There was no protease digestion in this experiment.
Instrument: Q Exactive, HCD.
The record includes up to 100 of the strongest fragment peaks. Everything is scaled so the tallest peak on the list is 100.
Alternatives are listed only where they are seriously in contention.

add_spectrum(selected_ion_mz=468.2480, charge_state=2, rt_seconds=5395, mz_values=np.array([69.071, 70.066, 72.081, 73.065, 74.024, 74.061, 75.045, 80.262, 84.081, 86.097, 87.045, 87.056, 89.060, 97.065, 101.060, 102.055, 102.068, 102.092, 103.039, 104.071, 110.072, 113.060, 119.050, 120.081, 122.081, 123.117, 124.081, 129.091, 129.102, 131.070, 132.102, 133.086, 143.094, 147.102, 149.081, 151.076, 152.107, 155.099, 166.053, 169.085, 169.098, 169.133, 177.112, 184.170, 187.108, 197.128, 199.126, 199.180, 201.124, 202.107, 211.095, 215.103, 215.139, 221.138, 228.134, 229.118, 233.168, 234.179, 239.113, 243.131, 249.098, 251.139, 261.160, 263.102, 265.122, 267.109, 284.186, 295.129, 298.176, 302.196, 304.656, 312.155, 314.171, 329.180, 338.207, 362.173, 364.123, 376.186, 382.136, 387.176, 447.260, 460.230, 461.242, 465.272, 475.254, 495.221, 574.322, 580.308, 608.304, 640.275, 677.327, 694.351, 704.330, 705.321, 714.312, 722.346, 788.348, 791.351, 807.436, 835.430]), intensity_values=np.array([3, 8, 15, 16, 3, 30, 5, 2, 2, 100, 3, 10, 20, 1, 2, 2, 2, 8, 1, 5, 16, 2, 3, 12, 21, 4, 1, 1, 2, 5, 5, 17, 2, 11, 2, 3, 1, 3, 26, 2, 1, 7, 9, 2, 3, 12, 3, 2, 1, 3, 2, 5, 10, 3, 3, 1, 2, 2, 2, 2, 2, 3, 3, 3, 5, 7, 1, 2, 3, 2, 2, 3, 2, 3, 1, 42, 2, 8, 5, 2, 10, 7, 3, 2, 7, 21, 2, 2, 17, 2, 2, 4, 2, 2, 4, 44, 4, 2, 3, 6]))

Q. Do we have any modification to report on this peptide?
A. Yes. On the peptide: oxidation on M8.

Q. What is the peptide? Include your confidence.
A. VDFLVPVM[Oxidation]
Chance of being right: 0.98
Other possibilities: -

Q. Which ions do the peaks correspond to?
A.
166.053  y1
265.122  y2
461.242  y4
215.103  b2
362.173  b3
475.254  b4
574.322  b5
102.055  y1-CH4SO
201.124  y2-CH4SO
298.176  y3-CH4SO
187.108  a2
447.260  a4
376.186  internal DFL
70.066  immonium P
72.081  immonium V
86.097  immonium L/I
120.081  immonium F